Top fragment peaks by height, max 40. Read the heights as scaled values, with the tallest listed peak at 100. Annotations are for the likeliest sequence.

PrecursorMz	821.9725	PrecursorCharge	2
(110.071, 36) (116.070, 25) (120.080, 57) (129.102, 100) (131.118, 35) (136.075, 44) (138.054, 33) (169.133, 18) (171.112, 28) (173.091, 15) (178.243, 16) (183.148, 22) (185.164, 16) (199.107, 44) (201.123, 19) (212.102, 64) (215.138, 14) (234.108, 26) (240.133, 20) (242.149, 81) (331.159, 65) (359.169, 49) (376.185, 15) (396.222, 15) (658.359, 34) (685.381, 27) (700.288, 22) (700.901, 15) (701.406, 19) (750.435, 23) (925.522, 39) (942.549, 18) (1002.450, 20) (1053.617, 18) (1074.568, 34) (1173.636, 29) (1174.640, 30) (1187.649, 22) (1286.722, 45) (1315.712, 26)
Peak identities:
  116.070 y1
  120.080 imm. F
  215.138 y2
  242.149 b2
  376.185 int. FDL
  658.359 b10^2+
  925.522 b7
  1053.617 b8
  1315.712 b10
Top candidate: LQIWRVEKFDLVP [secure]
Error: +3.8 ppm
Explained intensity: 24%
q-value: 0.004
Neutral mass: 1641.930 Da

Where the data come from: The origin of the sample is Homo sapiens. Sample preparation did not include digestion with a protease. Peptides were fragmented with HCD and the spectra were recorded on LTQ Orbitrap.